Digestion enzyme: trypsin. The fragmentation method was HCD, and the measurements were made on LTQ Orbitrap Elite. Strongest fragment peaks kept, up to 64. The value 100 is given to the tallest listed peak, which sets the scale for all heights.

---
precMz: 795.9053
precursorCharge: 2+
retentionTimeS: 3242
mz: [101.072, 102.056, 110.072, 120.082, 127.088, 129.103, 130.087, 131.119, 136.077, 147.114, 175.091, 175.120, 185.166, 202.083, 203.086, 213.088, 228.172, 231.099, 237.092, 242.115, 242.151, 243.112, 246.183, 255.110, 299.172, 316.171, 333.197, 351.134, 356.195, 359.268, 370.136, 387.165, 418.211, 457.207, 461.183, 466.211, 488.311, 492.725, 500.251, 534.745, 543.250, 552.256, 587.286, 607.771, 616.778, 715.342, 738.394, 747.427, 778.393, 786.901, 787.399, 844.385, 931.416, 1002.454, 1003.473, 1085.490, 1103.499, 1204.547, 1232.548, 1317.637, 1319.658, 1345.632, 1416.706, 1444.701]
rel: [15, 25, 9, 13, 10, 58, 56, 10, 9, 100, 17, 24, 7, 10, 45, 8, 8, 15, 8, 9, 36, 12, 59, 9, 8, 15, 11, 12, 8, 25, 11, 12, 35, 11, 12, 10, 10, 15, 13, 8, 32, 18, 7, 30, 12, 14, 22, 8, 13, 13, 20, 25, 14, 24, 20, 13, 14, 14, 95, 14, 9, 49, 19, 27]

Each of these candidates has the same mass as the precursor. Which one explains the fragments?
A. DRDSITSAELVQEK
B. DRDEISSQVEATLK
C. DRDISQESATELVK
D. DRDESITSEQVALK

It's C: DRDISQESATELVK. The counts of b and y ions that match are 6 for A, 7 for B, 20 for C and 5 for D.

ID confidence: very strong, 99%
Labelled peaks: 147.114 = y1, 1232.548 = b11, 246.183 = y2, 129.103 = y1-H2O, 130.087 = y1-NH3, 1345.632 = b12, 543.250 = b10-H2O++, 607.771 = b11-H2O++, 1444.701 = b13, 359.268 = y3, 102.056 = immonium E, 844.385 = b7, 1002.454 = b9, 738.394 = y13++, 787.399 = parent-NH3++, 1416.706 = a13, 552.256 = b10++, 492.725 = b9-H2O++, 231.099 = internal-TE, 101.072 = immonium Q, 715.342 = b6, 1317.637 = a12, 931.416 = b8, 1103.499 = b10, 1204.547 = a11, 500.251 = b4, 1085.490 = b10-H2O, 786.901 = parent-H2O++, 616.778 = b11++, 387.165 = b3, 370.136 = b3-NH3, 457.207 = b8-H2O++, 466.211 = b8++, 488.311 = y4, 255.110 = b2-NH3, 228.172 = y2-H2O, 747.427 = y7, 213.088 = internal-TE-H2O, 587.286 = b5